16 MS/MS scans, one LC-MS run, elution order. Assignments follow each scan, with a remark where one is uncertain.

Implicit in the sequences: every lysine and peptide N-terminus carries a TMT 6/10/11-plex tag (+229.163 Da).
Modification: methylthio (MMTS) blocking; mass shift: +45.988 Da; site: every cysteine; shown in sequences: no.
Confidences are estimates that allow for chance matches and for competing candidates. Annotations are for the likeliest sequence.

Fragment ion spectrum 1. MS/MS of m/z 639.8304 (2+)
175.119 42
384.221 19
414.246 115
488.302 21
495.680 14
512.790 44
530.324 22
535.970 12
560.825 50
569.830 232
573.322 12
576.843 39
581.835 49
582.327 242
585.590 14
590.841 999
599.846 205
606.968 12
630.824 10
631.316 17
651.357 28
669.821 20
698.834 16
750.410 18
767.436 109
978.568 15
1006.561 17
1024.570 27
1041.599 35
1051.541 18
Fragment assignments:
590.84: parent-H3PO4++
414.25: y4
767.44: b6-H3PO4
175.12: y1
651.36: y7-H3PO4
530.32: b3
384.22: b6-H3PO4++
1006.56: b9-H3PO4
631.32: parent-NH3++
630.82: parent-H2O++
Best hit: GSRPAS(+79.97)PAAR
Est. probability: 90%
Could also be: none close
Precursor error: +1.4 ppm

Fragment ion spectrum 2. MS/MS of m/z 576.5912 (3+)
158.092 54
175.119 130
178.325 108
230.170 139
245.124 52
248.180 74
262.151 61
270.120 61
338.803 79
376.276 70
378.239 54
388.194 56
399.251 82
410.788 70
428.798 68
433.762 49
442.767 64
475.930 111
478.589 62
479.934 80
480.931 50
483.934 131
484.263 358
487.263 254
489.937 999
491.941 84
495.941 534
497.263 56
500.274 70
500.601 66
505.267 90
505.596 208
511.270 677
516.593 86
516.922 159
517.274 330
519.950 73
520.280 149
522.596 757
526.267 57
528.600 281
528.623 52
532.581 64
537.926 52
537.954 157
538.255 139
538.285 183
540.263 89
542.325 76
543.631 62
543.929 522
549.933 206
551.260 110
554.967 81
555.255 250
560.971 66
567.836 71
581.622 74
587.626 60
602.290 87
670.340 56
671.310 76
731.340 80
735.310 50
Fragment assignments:
543.93: parent-H3PO4+++
487.26: y5-CH4SO
555.26: parent-CH4SO+++
230.17: tag ion
175.12: y1
551.26: y5
540.26: b7-H3PO4++
602.29: y6-CH4SO
399.25: b5-H3PO4++
542.33: b3-H3PO4
262.15: y2
158.09: y1-NH3
245.12: y2-NH3
735.31: y7-H3PO4
Best hit: RSS(+79.97)VRS(+79.97)DAAM(+15.99)SR
Est. probability: 50%
Could also be: RS(+79.97)SVRS(+79.97)DAAM(+15.99)SR (40%); other (10%)

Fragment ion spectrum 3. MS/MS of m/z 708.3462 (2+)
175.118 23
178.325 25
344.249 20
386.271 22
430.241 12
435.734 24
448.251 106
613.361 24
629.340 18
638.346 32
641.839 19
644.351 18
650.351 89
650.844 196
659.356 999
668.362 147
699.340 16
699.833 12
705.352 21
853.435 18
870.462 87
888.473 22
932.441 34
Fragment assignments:
659.36: parent-H3PO4++
448.25: y4
870.46: b7-H3PO4
932.44: y10-H3PO4
435.73: b7-H3PO4++
613.36: b4-H3PO4
175.12: y1
386.27: b1
705.35: y7
699.34: parent-H2O++
699.83: parent-NH3++
430.24: y4-H2O
Best hit: RSAS(+79.97)AADVSSR
Est. probability: 45%
Could also be: RS(+79.97)ASAADVSSR (45%)

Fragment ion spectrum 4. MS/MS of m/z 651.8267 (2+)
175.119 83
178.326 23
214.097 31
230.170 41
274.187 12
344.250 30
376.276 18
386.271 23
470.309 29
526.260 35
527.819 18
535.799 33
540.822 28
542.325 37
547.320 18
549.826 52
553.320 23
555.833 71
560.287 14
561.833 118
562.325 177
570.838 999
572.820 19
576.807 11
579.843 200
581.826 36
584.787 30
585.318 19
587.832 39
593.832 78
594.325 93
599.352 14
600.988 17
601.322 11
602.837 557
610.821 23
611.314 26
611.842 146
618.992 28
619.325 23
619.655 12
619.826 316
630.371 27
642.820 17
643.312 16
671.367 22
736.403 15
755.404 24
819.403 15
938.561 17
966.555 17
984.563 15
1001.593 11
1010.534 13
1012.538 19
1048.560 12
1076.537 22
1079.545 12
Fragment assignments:
602.84: parent-H3PO4++
619.83: parent-CH4SO++
175.12: y1
230.17: tag ion
542.33: b3-H3PO4
470.31: y4-CH4SO
386.27: b1
671.37: b4-H3PO4
642.82: parent-H2O++
643.31: parent-NH3++
819.40: y7-H3PO4
599.35: y5-CH4SO
274.19: y2
Best hit: RS(+79.97)SEM(+15.99)LVR
Est. probability: 55%
Could also be: RSS(+79.97)EM(+15.99)LVR (45%)

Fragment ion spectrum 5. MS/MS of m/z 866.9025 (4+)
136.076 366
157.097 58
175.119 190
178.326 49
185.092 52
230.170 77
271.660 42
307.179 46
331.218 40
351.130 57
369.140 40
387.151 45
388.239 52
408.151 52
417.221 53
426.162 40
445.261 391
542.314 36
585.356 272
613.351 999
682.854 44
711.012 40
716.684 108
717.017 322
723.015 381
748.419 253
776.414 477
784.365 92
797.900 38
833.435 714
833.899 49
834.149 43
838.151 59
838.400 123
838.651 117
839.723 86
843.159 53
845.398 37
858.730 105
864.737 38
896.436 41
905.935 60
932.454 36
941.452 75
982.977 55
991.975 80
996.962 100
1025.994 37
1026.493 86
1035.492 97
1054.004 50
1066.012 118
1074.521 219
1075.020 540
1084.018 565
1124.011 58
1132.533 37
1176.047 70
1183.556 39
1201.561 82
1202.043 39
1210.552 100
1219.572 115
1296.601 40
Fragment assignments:
613.35: b5
833.44: b7
1075.02: y17-H3PO4++ isotope
776.41: b6
445.26: b3
136.08: Y immonium
585.36: a5
748.42: a6
1074.52: y17-H3PO4++
175.12: y1
1219.57: b11
1026.49: y16-H3PO4++ isotope
1201.56: b11-H2O
230.17: tag ion
157.10: int. PS-CO
185.09: int. PS
388.24: b2
387.15: int. PSSD
896.44: y13-H3PO4++
331.22: b1
1025.99: y16-H3PO4++
542.31: b4
Best hit: TGGPAYGPSSDPSTASETESEKREES(+79.97)NR
Est. probability: 25%
Could also be: TGGPAYGPSSDPSTAS(+79.97)ETESEKREESNR (25%); TGGPAYGPSSDPSTASETES(+79.97)EKREESNR (20%); TGGPAYGPSSDPSTASET(+79.97)ESEKREESNR (15%); other (15%)

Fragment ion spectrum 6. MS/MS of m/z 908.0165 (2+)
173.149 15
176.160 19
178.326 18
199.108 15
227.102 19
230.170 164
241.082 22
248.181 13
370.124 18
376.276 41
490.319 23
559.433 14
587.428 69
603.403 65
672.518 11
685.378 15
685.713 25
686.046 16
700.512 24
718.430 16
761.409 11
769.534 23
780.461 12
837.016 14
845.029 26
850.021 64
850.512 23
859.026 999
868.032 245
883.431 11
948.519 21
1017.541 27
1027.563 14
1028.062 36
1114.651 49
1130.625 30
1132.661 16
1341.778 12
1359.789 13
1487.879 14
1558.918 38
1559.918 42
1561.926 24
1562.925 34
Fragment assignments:
859.03: parent-H3PO4++
230.17: tag ion
587.43: b1
603.40: y3
1114.65: b6-H3PO4
376.28: y1
1130.63: y8-H3PO4
1017.54: y7-H3PO4
700.51: b2
769.53: b3-H3PO4
490.32: y2
948.52: y6
718.43: y4
559.43: a1
1341.78: b8-H3PO4
672.52: a2
Best hit: KIS(+79.97)TEDINK
Est. probability: 98%
Could also be: none close
Precursor error: +1.4 ppm

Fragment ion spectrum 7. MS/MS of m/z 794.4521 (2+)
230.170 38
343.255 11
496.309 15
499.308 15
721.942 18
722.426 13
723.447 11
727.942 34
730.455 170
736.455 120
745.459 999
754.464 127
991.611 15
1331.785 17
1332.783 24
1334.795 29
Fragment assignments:
745.46: parent-H3PO4++
230.17: tag ion
991.61: y7
496.31: y7++
499.31: b3-H3PO4
722.43: y5
343.26: b1
Best hit: LSS(+79.97)LRASTSK
Est. probability: 55%
Could also be: LS(+79.97)SLRASTSK (30%)

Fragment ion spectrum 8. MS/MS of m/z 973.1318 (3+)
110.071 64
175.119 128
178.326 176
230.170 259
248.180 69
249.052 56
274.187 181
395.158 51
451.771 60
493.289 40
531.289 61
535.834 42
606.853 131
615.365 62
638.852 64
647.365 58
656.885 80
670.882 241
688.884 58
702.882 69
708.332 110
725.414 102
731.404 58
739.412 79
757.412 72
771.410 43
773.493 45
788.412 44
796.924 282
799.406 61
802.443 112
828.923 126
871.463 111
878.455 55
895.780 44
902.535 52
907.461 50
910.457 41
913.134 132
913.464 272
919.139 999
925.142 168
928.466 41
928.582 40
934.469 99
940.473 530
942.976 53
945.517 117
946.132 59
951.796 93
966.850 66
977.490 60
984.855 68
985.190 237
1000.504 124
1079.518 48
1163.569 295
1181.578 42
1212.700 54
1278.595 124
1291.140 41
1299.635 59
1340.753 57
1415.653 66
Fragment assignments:
940.47: parent-H3PO4+++
1163.57: y10-H3PO4
230.17: tag ion
274.19: y2
175.12: y1
828.92: b10++
1000.50: y9-H3PO4
1278.60: y11-H3PO4
802.44: y7
871.46: y8-H3PO4
708.33: y12-H3PO4++
951.80: parent-CH4SO+++
702.88: b8++
1415.65: y12-H3PO4
110.07: H immonium
638.85: b7++
531.29: y4
451.77: b4++
731.40: y6
1340.75: b8-CH4SO
1212.70: b7-CH4SO
902.54: b4
773.49: b3
771.41: b9++
910.46: b11++
Best hit: GKEEM(+15.99)LNQHDYES(+79.97)ASLQEVR
Est. probability: 99%
Could also be: none close
Precursor error: +0.2 ppm

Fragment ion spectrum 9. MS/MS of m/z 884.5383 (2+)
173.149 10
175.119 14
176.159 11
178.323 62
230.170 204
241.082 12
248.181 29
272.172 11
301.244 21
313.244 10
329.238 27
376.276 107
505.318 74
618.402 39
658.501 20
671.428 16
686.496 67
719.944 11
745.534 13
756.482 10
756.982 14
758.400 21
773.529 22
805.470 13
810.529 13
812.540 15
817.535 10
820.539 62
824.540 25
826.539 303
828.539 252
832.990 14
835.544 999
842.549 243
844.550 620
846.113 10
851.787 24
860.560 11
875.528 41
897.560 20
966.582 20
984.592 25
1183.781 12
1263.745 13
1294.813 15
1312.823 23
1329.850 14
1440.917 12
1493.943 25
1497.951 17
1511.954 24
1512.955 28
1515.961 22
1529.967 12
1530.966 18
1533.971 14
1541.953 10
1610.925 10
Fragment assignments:
835.54: parent-H3PO4++
828.54: y5
842.55: b4-H3PO4
230.17: tag ion
376.28: y1
505.32: y2
686.50: b2
875.53: parent-H2O++
618.40: y3
329.24: b1
984.59: y7-H3PO4
773.53: b3
301.24: a1
897.56: y6-H3PO4
658.50: a2
671.43: y8-H3PO4++
1294.81: b8-H3PO4
810.53: y5-H2O
745.53: a3
1263.75: b7
Best hit: VKSS(+79.97)PLIEK
Est. probability: 90%
Could also be: none close
Precursor error: +5.9 ppm

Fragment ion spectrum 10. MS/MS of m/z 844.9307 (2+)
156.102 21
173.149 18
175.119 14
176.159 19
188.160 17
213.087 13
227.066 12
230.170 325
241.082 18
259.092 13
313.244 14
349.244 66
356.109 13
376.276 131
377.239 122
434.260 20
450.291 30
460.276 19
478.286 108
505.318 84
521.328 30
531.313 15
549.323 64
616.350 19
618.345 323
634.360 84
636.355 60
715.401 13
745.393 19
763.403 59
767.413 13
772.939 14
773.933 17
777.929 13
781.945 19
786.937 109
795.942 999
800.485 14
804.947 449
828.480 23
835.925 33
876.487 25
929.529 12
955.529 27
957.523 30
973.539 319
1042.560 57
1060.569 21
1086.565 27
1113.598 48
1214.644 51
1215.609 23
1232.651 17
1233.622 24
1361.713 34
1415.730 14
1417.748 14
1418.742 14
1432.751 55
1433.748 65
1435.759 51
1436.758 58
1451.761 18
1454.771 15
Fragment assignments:
795.94: parent-H3PO4++
230.17: tag ion
618.35: b4-H3PO4
973.54: y6
376.28: y1
377.24: b1
478.29: b2
634.36: y3
505.32: y2
349.24: a1
549.32: b3
763.40: y4
1042.56: y7-H3PO4
1214.64: y9-H3PO4
1113.60: y8-H3PO4
835.93: parent-H2O++
521.33: a3
957.52: b7-H3PO4
450.29: a2
955.53: y6-H2O
1086.57: b8-H3PO4
876.49: y5
1215.61: b9-H3PO4
828.48: b6-H3PO4
460.28: b2-H2O
616.35: y3-H2O
745.39: y4-H2O
241.08: int. EE-H2O
531.31: b3-H2O
259.09: int. EE
715.40: b5-H3PO4
Best hit: FTAS(+79.97)PLEEEK
Est. probability: 99%
Could also be: none close
Precursor error: -0.4 ppm

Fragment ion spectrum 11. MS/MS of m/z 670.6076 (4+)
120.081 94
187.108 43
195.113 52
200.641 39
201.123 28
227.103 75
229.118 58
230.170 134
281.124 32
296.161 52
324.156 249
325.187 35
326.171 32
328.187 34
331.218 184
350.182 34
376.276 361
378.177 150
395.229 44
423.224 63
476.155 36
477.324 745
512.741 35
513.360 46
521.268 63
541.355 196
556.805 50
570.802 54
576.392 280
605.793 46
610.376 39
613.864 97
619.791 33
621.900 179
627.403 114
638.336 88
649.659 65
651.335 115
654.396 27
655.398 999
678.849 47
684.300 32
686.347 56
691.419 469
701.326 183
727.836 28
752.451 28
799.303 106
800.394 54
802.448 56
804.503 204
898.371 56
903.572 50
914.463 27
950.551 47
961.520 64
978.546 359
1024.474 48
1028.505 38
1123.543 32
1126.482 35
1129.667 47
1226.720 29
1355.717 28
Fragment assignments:
655.40: b4
477.32: y2
691.42: y4
376.28: y1
978.55: b7
576.39: y3
324.16: int. PPE
804.50: y5
541.36: b3
331.22: b1
230.17: tag ion
651.34: int. PPEVLD
627.40: a4
613.86: y9++
227.10: int. PE
961.52: b7-NH3
423.22: int. PPEV
229.12: int. EV
802.45: y13-H3PO4++
195.11: int. PP
903.57: y6
1129.67: y8
950.55: a7
513.36: a3
476.16: int. PPS(+79.97)N
325.19: int. PLN
328.19: int. VLD
326.17: int. PEV
1226.72: y9
752.45: b5
1355.72: b11-H3PO4
201.12: int. VT
Best hit: TPLNPPEPPS(+79.97)NPPEVLDVTK
Est. probability: 99%
Could also be: none close
Precursor error: +1.5 ppm

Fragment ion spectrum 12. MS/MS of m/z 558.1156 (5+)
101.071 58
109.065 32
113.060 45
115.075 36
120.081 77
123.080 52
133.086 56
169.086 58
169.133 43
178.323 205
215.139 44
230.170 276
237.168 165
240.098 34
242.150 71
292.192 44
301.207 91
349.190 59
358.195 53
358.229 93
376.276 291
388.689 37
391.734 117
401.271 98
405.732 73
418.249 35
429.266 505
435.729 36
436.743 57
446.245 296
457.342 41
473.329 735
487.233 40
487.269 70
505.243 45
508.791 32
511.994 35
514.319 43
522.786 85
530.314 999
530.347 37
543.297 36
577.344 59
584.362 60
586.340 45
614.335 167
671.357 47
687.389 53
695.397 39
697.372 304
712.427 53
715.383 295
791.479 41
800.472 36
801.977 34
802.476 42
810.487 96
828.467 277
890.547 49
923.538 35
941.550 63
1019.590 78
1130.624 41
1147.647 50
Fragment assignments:
473.33: y2
697.37: b5-H2O
446.25: b2
715.38: b5
376.28: y1
828.47: b6
230.17: tag ion
614.34: b4
237.17: y2++
810.49: y12-H3PO4++
941.55: b7
584.36: y3-NH3
101.07: Q immonium
687.39: a5
586.34: a4
800.47: a6
543.30: b3
923.54: b7-H2O
418.25: a2
Best hit: SEPATLLQPVT(+79.97)IREIVEQPK
Est. probability: 90%
Could also be: none close
Precursor error: +0.7 ppm

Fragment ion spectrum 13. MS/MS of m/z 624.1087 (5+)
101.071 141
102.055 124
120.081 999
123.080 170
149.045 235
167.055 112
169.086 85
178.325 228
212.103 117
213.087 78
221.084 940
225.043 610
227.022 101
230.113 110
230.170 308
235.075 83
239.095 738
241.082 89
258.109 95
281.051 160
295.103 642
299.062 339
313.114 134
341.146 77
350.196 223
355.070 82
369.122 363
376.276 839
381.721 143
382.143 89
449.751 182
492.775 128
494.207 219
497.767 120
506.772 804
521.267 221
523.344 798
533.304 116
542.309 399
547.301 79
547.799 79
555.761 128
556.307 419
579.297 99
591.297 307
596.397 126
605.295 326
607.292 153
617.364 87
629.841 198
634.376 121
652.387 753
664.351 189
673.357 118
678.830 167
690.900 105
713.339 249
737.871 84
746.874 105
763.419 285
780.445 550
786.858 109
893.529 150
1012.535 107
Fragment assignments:
120.08: F immonium
376.28: y1
506.77: b8-H3PO4++
523.34: y2
652.39: y3
780.45: y4
556.31: b9-H3PO4++
605.30: b9++
230.17: tag ion
763.42: y4-NH3
713.34: b11-H2O++
629.84: b10-H3PO4++
449.75: b7-H3PO4++
678.83: b10++
893.53: y5
381.72: y4-H2O++
101.07: Q immonium
555.76: b8++
102.06: E immonium
634.38: y3-H2O
673.36: b11-H3PO4++
212.10: int. QT-H2O
230.11: int. QT
786.86: b12-H2O++
1012.54: b8-H3PO4
746.87: b12-H3PO4++
258.11: int. EQ
382.14: int. FSM(+15.99)
235.08: int. SM(+15.99)
Best hit: RIEGGS(+79.97)SNVFSM(+15.99)FEQTQIQEFK
Est. probability: 55%
Could also be: RIEGGSS(+79.97)NVFSM(+15.99)FEQTQIQEFK (45%)

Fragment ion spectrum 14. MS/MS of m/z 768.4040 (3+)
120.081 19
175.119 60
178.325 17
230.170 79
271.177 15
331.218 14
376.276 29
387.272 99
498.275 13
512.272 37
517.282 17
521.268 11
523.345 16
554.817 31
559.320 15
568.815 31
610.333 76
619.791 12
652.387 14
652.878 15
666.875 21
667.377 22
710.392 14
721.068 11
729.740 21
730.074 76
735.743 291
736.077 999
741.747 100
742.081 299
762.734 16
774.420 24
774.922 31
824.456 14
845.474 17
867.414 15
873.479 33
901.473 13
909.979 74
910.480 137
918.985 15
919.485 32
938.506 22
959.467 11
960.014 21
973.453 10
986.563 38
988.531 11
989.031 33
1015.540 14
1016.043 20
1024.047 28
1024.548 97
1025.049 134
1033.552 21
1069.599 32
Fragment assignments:
735.74: parent-H3PO4+++
910.48: b13-H3PO4++ isotope
387.27: y3
230.17: tag ion
610.33: b7-H3PO4++
909.98: b13-H3PO4++
175.12: y1
986.56: y9
512.27: b5++
873.48: y8
1069.60: y10-H3PO4
774.92: b10-H3PO4++ isotope
568.82: b6++
774.42: b10-H3PO4++
667.38: b8-H3PO4++ isotope
666.88: b8-H3PO4++
517.28: b3
762.73: parent-NH3+++
559.32: y5
271.18: y2-NH3
710.39: b9-H3PO4++
331.22: b1
Best hit: TGECKIT(+79.97)LSQVGDVLR
Est. probability: 99%
Could also be: none close
Precursor error: +3.0 ppm

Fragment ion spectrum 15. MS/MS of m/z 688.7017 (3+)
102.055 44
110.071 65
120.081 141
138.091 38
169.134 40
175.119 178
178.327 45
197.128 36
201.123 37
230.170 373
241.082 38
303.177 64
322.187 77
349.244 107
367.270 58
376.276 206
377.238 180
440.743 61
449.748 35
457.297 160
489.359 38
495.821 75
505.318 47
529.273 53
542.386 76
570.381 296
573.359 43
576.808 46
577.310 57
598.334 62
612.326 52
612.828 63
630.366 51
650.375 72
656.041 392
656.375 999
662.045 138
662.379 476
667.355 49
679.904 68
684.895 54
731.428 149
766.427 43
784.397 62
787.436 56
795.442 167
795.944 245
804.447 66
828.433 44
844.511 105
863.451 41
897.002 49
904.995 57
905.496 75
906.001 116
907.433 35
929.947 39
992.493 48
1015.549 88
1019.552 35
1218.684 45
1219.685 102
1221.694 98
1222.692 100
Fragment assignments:
656.04: parent-H3PO4+++
230.17: tag ion
795.94: y14-H3PO4++ isotope
377.24: b1
175.12: y1
795.44: y14-H3PO4++
731.43: b5
120.08: F immonium
349.24: a1
844.51: b6
322.19: y2
598.33: y4
440.74: y7-H3PO4++
684.90: b11-H3PO4++
667.36: y5-H3PO4
102.06: E immonium
766.43: b12-H3PO4++
573.36: b3
863.45: b13-NH3++
Best hit: FPVTGLIEGRS(+79.97)YIFR
Est. probability: 99%
Could also be: none close
Precursor error: +1.2 ppm

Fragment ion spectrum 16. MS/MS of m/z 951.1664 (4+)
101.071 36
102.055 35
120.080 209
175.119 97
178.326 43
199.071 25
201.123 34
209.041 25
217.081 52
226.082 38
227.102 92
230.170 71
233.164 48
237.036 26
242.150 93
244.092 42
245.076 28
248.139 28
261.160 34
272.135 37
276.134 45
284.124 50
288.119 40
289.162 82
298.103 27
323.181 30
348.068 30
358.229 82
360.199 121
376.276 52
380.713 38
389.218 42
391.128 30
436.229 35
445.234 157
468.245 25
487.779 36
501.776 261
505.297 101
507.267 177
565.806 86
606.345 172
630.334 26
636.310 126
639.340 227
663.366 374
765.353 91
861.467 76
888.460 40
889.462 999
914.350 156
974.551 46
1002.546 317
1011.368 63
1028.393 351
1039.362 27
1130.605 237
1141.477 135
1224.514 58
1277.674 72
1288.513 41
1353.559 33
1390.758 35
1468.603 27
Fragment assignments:
889.46: b6
663.37: b4
1028.39: y8
1002.55: b7
1130.61: b8
120.08: F immonium
507.27: y4
606.35: b3
914.35: y7
1141.48: y9
636.31: y5
360.20: y3
505.30: b2
175.12: y1
242.15: int. IQ
227.10: int. PE
765.35: y6
358.23: b1
289.16: y2
861.47: a6
1277.67: b9
230.17: tag ion
1011.37: y8-NH3
1224.51: y10-CH4SO
217.08: int. SE
284.12: int. GPE
233.16: int. FL-CO
974.55: a7
276.13: int. QF
389.22: int. IQF
244.09: int. EN
1288.51: y10
288.12: int. SEA
226.08: int. EN-H2O
272.14: y2-NH3
101.07: Q immonium
102.06: E immonium
1390.76: b10
261.16: int. FL
201.12: int. LS
1353.56: y11-CH4SO
391.13: int. NEM(+15.99)
248.14: int. QF-CO
245.08: int. DE
237.04: int. SC
209.04: int. SC-CO
468.25: int. PEIQ
199.07: int. SE-H2O
Best hit: QFTGPEIQFLLSCSEADENEM(+15.99)INCEEFANR
Est. probability: 99%
Could also be: none close
Precursor error: +0.7 ppm

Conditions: Sample origin: Mus musculus. The study asks how the natural compound Corylin delays aging in mice, using proteome, phosphoproteome and lysine acetylome profiling of quadriceps, kidney and liver from male and female mice. Young, aged, and aged Corylin-treated mice are compared, with samples multiplexed by TMT 10-plex labeling alongside a pooled reference channel. These runs are the phosphoproteome part. Conditions of this sample: strain: C57BL/6J; material: quadriceps muscle; extract: TiO2 phosphopeptide enrichment (acetyl-lysine flow-through); sex: male; mixed groups: young, aged, aged + Corylin, pooled reference. Proteolytic enzyme: trypsin. Source instrument: Orbitrap Fusion Lumos.